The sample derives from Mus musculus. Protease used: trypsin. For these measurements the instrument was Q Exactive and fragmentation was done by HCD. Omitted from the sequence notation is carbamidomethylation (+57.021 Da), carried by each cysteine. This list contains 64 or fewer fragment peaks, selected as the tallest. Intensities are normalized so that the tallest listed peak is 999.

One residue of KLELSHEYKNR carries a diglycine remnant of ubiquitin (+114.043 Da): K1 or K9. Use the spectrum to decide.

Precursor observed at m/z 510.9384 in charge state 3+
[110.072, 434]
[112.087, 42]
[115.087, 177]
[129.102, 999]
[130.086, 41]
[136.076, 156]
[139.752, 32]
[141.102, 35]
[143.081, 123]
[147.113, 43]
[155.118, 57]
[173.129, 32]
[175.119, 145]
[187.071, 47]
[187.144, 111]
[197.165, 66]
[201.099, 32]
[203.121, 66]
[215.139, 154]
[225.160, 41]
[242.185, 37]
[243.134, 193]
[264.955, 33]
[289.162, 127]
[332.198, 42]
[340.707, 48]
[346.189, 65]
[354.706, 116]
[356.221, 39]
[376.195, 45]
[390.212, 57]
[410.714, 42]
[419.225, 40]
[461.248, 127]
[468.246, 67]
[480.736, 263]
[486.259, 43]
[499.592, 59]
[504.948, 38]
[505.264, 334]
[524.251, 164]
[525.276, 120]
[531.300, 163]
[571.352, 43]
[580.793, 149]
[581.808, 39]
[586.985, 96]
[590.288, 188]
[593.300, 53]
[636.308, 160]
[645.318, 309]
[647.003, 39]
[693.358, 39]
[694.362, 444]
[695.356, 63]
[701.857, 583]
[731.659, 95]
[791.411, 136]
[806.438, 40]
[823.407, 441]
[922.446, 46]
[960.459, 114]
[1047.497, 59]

K9 is the site: KLELSHEYK(gg)NR. Agreement with y4 at 694.362, y10++ at 701.857 and y5 at 823.407 is found for K9 but not for K1.

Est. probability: 99%
Marked peaks:
H immonium	110.07
R-NH3 immonium	112.09
Y immonium	136.08
y1	175.12
LE-CO internal	215.14
b2-NH3	225.16
b2	242.19
LE internal	243.13
y2	289.16
b6-NH3++	346.19
b6++	354.71
LEL internal	356.22
b7-NH3++	410.71
b7++	419.23
y6++	480.74
parent-NH3+++	505.26
y7++	524.25
y3	531.30
b5	571.35
y8++	580.79
y9-H2O++	636.31
y9++	645.32
y4	694.36
y10++	701.86
y5	823.41
y6	960.46
y7	1047.50